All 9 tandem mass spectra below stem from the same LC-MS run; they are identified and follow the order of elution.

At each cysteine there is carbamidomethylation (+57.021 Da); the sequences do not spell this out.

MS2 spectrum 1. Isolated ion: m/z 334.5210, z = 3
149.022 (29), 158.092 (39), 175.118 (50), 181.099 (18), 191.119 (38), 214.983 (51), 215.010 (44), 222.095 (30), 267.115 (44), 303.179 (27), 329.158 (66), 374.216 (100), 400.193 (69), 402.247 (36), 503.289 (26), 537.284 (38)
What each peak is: 175.118 y1, 402.247 y4, 503.289 y5, 329.158 b3, 400.193 b4, 158.092 y1-NH3
Likeliest peptide: RGDAVTGAVR, probability 99%

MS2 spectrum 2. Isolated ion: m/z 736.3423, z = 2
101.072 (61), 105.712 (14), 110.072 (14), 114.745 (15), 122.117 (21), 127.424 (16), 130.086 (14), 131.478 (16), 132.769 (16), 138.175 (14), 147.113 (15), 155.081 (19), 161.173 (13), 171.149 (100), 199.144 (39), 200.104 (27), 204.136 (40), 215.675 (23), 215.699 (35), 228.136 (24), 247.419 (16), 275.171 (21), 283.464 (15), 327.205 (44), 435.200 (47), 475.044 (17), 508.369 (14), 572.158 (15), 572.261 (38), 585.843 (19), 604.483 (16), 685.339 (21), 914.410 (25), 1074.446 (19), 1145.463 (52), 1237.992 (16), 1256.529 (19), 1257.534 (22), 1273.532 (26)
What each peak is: 147.113 y1, 204.136 y2, 275.171 y3, 435.200 y4, 572.261 y5, 685.339 y6, 914.410 y8, 1074.446 y9, 1145.463 y10, 1273.532 y11, 199.144 b2, 327.205 b3, 130.086 y1-NH3, 1256.529 y11-NH3, 171.149 a2, 200.104 int(QA), 228.136 int(VQ), 101.072 immonium Q, 110.072 immonium H, 1257.534 y11-NH3 iso1
Likeliest peptide: VVQACNDLHCAGK, probability 99%

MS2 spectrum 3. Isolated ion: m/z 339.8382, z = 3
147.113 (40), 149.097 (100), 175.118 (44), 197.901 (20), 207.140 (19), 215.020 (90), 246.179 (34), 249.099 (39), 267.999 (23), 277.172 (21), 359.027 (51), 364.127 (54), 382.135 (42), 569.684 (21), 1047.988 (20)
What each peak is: 147.113 y1, 246.179 y2, 382.135 b3, 249.099 b2-H2O, 364.127 b3-H2O
Likeliest peptide: EHDLNYVK, probability 90%

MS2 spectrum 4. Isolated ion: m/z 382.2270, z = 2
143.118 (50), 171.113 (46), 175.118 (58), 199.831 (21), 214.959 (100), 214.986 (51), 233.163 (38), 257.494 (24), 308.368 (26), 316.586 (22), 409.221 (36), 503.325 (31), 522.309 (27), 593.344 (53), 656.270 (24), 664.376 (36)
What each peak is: 175.118 y1, 409.221 y3, 522.309 y4, 593.344 y5, 664.376 y6, 171.113 b2, 143.118 a2
Likeliest peptide: VAALFSR, probability 99%

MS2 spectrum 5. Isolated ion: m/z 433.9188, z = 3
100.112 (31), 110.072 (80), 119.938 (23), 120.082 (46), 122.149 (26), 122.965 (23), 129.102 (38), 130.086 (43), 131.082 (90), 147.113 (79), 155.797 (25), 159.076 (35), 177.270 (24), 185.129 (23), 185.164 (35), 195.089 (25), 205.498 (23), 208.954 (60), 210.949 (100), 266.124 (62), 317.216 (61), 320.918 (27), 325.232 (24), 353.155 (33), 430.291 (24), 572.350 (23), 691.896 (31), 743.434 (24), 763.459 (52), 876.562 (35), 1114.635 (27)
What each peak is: 147.113 y1, 317.216 y3, 763.459 y7, 876.562 y8, 159.076 b2, 129.102 y1-H2O, 130.086 y1-NH3, 131.082 a2, 266.124 int(AGH), 353.155 int(SAGH), 110.072 immonium H
Likeliest peptide: ASAGHIYAVIGLK, probability 90%

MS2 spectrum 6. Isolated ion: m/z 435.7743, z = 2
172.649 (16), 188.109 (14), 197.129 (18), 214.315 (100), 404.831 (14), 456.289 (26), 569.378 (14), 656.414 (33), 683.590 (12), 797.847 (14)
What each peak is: 456.289 y4, 569.378 y5, 656.414 y6, 197.129 b2-H2O
Likeliest peptide: LTSIALPR, probability 90%

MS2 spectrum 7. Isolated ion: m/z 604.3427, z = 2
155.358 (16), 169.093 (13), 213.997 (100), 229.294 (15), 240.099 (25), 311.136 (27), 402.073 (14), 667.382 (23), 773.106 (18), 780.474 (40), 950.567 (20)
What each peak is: 667.382 y5, 780.474 y6, 950.567 y8, 240.099 b2-H2O, 311.136 b3-H2O
Likeliest peptide: EQAVLEHLLR, probability 90%

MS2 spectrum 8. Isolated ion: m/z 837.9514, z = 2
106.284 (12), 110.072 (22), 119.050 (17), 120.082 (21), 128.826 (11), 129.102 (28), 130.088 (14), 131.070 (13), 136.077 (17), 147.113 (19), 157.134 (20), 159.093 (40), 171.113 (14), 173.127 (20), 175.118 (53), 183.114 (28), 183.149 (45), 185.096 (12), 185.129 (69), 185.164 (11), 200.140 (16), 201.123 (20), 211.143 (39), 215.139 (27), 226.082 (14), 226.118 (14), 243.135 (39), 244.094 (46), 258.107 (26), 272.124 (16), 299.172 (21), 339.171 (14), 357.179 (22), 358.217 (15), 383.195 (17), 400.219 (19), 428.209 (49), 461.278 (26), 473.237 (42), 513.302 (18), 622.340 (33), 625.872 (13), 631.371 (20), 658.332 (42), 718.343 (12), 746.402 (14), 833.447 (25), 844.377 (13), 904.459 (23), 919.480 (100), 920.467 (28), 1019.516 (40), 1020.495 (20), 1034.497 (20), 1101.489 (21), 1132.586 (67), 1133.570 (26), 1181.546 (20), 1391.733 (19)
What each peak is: 175.118 y1, 622.340 y6, 919.480 y9, 1034.497 y10, 1391.733 y13, 185.129 b2, 1132.586 b11-H2O, 157.134 a2, 473.237 int(PLFD), 110.072 immonium H, 120.082 immonium F
Likeliest peptide: IAVPLFDPAEPGHVGR, probability 90%

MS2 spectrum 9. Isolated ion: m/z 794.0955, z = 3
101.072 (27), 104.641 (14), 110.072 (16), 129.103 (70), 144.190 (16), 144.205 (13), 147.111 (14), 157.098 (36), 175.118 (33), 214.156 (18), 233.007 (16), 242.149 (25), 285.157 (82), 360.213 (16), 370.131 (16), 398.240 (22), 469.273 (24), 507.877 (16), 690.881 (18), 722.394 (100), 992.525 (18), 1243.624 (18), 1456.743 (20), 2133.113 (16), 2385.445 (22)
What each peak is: 175.118 y1, 722.394 y6, 1456.743 y14, 157.098 b2, 285.157 b3, 398.240 b4, 469.273 b5, 129.103 a2, 214.156 int(QL-CO), 242.149 int(QL), 101.072 immonium Q, 110.072 immonium H
Likeliest peptide: GVQLAIAEAAAAAGHLVDPEHAIR, probability 90%

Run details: Sample species: Mycobacterium tuberculosis. Proteogenomic and multi-omics characterisation of Mycobacterium tuberculosis strain RUS_B0, a representative of the Beijing B0/W148 cluster, compared with reference strain H37Rv. Label-free proteomics of cultured cells was combined with genome and RNA-seq data to find expression differences, correct gene start sites and identify new genes; the H37Rv proteome came from a separate dataset. Cells grown statically in Middlebrook 7H9 with OADC, bead-beating lysis, SDS/DTT, 1D SDS-PAGE, in-gel trypsin digestion (fractionated or total load), C18 cleanup; nano-LC C18 with Q Exactive HF, data-dependent top-25 HCD. Enzyme used for proteolysis: trypsin.